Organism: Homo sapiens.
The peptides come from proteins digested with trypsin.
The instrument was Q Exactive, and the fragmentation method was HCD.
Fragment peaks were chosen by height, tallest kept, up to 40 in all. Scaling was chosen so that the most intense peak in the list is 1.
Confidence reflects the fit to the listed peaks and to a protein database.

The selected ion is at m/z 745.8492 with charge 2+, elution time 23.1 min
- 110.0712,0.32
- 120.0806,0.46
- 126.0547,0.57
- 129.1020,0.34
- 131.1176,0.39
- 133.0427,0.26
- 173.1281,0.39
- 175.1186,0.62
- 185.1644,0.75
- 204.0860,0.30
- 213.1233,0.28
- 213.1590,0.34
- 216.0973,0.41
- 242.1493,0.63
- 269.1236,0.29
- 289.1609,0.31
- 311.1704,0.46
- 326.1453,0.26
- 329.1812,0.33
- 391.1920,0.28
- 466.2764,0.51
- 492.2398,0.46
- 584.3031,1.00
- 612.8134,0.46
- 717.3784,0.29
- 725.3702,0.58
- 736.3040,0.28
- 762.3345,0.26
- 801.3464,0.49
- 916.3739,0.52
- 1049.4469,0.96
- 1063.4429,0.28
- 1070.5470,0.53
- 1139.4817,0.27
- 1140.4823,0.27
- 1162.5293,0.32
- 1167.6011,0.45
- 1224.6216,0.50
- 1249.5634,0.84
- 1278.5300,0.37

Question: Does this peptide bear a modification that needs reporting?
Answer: Yes. Reportable: deamidation on N6.

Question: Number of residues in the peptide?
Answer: 13 residues in total.

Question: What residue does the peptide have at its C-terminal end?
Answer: R = arginine.

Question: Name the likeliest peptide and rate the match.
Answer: {"VITNFN[+0.9840]SAHDTDR": "99%"}

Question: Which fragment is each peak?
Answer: a2 = 185.1644, y1 = 175.1186, y8 = 916.3739, y7 = 801.3464, internal ITN-18 = 311.1704, F immonium = 120.0806, y11 = 1278.5300, b2 = 213.1590, internal ITN = 329.1812, H immonium = 110.0712, y3 = 391.1920, y9 = 1063.4429

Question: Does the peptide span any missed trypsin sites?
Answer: No, none.

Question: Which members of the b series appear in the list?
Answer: b2.

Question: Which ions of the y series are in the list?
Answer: y1, y3, y7, y8, y9 and y11.